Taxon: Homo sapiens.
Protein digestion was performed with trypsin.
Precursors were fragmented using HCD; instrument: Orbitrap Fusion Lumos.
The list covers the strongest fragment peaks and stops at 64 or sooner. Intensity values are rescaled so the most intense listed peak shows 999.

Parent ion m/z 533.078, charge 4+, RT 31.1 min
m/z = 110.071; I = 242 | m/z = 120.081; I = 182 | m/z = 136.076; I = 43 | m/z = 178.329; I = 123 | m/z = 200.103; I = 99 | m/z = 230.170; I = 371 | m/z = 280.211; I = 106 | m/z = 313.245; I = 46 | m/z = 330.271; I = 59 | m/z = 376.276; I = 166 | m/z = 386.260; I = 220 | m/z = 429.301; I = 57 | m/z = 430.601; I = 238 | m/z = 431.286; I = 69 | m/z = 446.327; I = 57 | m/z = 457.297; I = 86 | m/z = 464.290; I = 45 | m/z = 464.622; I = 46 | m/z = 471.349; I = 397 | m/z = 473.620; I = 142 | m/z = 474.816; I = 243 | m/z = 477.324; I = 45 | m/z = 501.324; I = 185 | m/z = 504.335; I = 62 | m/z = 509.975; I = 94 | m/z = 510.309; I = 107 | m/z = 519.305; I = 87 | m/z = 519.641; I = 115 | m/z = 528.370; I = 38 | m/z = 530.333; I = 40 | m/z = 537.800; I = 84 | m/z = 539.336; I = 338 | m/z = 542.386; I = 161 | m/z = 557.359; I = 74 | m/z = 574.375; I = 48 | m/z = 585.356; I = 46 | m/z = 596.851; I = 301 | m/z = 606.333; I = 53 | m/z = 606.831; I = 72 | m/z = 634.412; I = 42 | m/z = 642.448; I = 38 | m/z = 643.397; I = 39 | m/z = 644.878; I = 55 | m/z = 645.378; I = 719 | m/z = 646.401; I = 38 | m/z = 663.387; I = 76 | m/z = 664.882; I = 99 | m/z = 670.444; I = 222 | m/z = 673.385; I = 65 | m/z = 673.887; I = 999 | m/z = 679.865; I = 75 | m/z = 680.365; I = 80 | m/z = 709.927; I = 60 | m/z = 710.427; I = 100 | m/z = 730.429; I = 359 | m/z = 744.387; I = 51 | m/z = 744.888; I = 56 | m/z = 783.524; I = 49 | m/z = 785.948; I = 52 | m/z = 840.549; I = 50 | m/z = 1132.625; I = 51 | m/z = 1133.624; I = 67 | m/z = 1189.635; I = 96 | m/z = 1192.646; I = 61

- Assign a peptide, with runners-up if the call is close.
  LK[TMT6plex]AQLGPDESK[TMT6plex]QK[TMT6plex]
Probability correct: 99%

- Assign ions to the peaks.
  * 200.103 = internal-AQ
* 230.170 = whole tag
* 376.276 = y(1)
* 429.301 = internal-K[TMT6plex]A
* 471.349 = b(2)
* 474.816 = y(4) 2+
* 504.335 = y(2)
* 530.333 = y(5)-H2O 2+
* 539.336 = y(5) 2+
* 542.386 = b(3)
* 557.359 = internal-K[TMT6plex]AQ
* 596.851 = y(6) 2+
* 642.448 = a(4)
* 645.378 = y(7) 2+
* 664.882 = y(8)-H2O 2+
* 670.444 = b(4)
* 673.887 = y(8) 2+
* 730.429 = y(9) 2+
* 783.524 = b(5)
* 785.948 = y(10)-NH3 2+
* 840.549 = b(6)